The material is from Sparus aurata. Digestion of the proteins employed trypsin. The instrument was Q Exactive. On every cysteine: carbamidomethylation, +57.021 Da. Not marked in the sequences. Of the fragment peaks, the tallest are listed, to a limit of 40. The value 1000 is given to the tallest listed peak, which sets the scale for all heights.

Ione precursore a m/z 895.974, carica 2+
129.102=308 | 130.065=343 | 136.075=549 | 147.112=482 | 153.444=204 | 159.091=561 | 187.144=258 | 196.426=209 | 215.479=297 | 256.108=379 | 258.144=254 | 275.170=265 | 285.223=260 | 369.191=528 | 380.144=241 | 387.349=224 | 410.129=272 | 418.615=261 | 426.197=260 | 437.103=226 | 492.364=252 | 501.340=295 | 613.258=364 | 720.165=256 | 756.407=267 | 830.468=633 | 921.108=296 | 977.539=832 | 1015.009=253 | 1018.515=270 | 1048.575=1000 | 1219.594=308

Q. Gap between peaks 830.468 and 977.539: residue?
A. Gap of 147.071 observed, consistent with residue mass 147.068 for phenylalanine (F).

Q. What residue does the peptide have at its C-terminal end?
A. K (lysine).

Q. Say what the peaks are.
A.
147.112	y1+ +K
275.170	y2+ +Q
501.340	y4+ +LL
830.468	y9+
977.539	y10+ +F
1048.575	y11+ +A
1018.515	b9+
129.102	y1-H2O+
258.144	y2-NH3+
256.108	b2-H2O+
369.191	b3-H2O+
613.258	b5-NH3+
159.091	imm(W)

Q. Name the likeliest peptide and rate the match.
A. WSIENIAFGSGGALLQK (confident, 99%)

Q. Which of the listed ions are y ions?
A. y1, y2, y4, y9, y10 and y11.